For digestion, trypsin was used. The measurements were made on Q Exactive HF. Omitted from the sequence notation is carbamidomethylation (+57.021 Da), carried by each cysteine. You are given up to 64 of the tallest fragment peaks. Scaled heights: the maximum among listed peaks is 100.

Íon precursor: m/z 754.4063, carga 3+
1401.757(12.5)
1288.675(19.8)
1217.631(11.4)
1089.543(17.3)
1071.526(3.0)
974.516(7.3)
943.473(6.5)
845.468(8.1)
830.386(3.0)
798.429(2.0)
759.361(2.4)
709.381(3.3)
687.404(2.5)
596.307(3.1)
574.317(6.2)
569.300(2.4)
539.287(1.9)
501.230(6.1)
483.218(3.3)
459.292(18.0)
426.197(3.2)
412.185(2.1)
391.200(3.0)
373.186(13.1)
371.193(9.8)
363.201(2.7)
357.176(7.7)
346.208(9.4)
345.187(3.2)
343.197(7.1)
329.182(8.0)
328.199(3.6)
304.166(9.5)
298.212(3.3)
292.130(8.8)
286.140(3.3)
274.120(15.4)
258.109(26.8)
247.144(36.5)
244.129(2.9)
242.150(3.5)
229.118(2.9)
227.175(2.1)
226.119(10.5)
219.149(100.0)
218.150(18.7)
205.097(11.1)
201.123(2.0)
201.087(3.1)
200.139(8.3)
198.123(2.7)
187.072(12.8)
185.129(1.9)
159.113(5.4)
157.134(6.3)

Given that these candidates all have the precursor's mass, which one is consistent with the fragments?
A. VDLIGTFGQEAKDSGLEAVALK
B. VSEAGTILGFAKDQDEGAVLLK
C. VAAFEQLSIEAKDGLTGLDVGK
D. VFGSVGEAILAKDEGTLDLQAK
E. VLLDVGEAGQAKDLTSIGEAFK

VFGSVGEAILAKDEGTLDLQAK (D). How many b and y ions match? 0 for A, 1 for B, 2 for C, 14 for D and 0 for E.

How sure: 99%
Peaks accounted for:
y2	218.15
y3	346.21
y4	459.29
y5	574.32
y6	687.40
y8	845.47
y9	974.52
y10	1089.54
y11	1217.63
y12	1288.68
y13	1401.76
b2	247.14
b3	304.17
b4	391.20
y2-H2O	200.14
y2-NH3	201.12
y3-H2O	328.20
y3-NH3	329.18
y10-H2O	1071.53
b4-H2O	373.19
a2	219.15
a4	363.20
int AI-CO	157.13
int AI	185.13
int GE	187.07
int EA	201.09
int FG	205.10
int IL	227.18
int LD	229.12
int LQ	242.15
int KD	244.13
int GEA	258.11
int FGS-H2O	274.12
int VGE	286.14
int FGS	292.13
int AIL	298.21
int DLQ	357.18
int GEAI	371.19